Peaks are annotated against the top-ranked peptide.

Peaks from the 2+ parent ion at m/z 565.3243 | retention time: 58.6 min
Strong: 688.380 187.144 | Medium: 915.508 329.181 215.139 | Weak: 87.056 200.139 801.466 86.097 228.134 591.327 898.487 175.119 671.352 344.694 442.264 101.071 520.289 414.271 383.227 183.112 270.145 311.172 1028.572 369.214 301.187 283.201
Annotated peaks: 86.10 is L/I immonium | 87.06 is N immonium | 175.12 is y1+ | 187.14 is a2+ | 200.14 is int(LN-CO) | 215.14 is b2+ | 228.13 is int(LN) | 270.15 is int(PAT) | 301.19 is a3+ | 311.17 is b3-H2O+ | 329.18 is b3+ | 344.69 is y6++ | 383.23 is int(LPAT) | 414.27 is a4+ | 442.26 is b4+ | 520.29 is y4+ | 591.33 is y5+ | 671.35 is y6-NH3+ | 688.38 is y6+ | 801.47 is y7+ | 898.49 is y8-NH3+ | 915.51 is y8+
Match: TLNLPATLMR 0.99
Molecular formula: C49H88N14O14S
Mass error: +1.4 ppm
Intensity explained: 98%
Bonds covered: 6 of 9
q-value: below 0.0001

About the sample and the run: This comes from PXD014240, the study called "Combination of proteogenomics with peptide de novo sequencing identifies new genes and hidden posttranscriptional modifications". Species: Sordaria macrospora. Digested with trypsin.